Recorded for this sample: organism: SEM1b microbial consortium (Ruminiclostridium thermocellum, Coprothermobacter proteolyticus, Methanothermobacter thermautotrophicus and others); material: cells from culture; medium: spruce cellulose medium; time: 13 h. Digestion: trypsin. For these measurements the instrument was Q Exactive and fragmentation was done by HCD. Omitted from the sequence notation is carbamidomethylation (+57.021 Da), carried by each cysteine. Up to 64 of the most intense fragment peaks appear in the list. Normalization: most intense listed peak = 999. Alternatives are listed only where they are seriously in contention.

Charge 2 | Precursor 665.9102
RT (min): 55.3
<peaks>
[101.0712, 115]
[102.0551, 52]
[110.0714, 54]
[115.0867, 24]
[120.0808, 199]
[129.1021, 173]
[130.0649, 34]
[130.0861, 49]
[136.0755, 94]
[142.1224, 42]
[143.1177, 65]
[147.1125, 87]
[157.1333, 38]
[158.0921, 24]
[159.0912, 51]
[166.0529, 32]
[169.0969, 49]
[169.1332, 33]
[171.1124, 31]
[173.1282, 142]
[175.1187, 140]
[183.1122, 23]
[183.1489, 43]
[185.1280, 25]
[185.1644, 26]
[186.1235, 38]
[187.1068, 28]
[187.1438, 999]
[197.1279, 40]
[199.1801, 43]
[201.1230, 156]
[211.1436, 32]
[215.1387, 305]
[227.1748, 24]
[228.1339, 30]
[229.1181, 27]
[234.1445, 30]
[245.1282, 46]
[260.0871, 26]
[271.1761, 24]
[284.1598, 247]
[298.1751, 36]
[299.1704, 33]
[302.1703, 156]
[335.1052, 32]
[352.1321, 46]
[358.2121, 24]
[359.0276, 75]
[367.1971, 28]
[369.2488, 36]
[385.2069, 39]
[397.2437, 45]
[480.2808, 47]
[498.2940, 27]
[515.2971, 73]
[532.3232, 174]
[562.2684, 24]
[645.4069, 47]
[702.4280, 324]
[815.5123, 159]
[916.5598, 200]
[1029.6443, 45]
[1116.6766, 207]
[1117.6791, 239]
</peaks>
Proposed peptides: {"TISLTLGLPFLR": 0.99}
Molecular formula: C63H107N15O16; Monoisotopic mass: 1329.8020 Da; Bonds covered: 8 of 11; Taxon: Coprothermobacter proteolyticus; Neutral mass: 1329.806 Da; Order not shown by the fragments: T1-I2, P9-L11
Peak labels: y1 at 175.1187, y4 at 532.3232, y5 at 645.4069, y6 at 702.4280, y7 at 815.5123, y8 at 916.5598, y9 at 1029.6443, y10 at 1116.6766, b2 at 215.1387, b3 at 302.1703, y1-NH3 at 158.0921, y2-NH3 at 271.1761, y4-NH3 at 515.2971, b2-H2O at 197.1279, b3-H2O at 284.1598, b4-H2O at 397.2437, b5-H2O at 498.2940, a2 at 187.1438, internal LG-CO at 143.1177, internal LG at 171.1124, internal IS-CO at 173.1282, internal IS-H2O at 183.1122, internal LP-CO at 183.1489, internal IS at 201.1230, internal LP at 211.1436, internal PF at 245.1282, internal LPF at 358.2121, F immonium at 120.0808, y10 isotope at 1117.6791